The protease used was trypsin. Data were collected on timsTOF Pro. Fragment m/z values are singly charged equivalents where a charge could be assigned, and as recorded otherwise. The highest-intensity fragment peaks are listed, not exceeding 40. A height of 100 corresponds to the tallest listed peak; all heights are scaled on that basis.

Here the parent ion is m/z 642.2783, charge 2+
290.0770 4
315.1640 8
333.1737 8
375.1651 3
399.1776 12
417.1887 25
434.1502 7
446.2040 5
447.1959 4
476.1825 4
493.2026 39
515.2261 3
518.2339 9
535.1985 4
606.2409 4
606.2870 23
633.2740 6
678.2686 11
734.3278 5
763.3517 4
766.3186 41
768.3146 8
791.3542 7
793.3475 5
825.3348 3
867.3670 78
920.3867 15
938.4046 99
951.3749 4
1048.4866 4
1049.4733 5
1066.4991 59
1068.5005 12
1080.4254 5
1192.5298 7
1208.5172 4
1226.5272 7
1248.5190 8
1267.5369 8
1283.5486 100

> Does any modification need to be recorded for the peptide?
Affirmative: carbamidomethylation on C2, carbamidomethylation on C6 and carbamidomethylation on C8.

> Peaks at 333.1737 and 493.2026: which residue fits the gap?
Gap 160.0289: cysteine (C) with carbamidomethylation, residue mass 160.0306.

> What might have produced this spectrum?
GC(cam)KATC(cam)LC(cam)EGK
ID confidence: 0.99
Next best: none found

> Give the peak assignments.
  290.0770 internal C(cam)E
  315.1640 y_3-18
  333.1737 y_3
  375.1651 internal TC(cam)L
  399.1776 b_4-18
  417.1887 b_4
  434.1502 internal C(cam)LC(cam)
  446.2040 internal ATC(cam)L
  476.1825 y_4-17
  493.2026 y_4
  518.2339 b_5
  535.1985 internal TC(cam)LC(cam)
  606.2870 y_5
  633.2740 precursor-18^2+
  678.2686 b_6
  763.3517 a_7
  766.3186 y_6
  791.3542 b_7
  867.3670 y_7
  920.3867 y_8-18
  938.4046 y_8
  951.3749 b_8
  1048.4866 y_9-18
  1049.4733 y_9-17
  1066.4991 y_9
  1080.4254 b_9
  1208.5172 y_10-18
  1226.5272 y_10
  1283.5486 precursor

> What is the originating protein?
Cysteine-rich secretory protein 1 (Crisp1, Q03401), residues 232 to 242.

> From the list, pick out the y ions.
y3, y4, y5, y6, y7, y8, y9 and y10.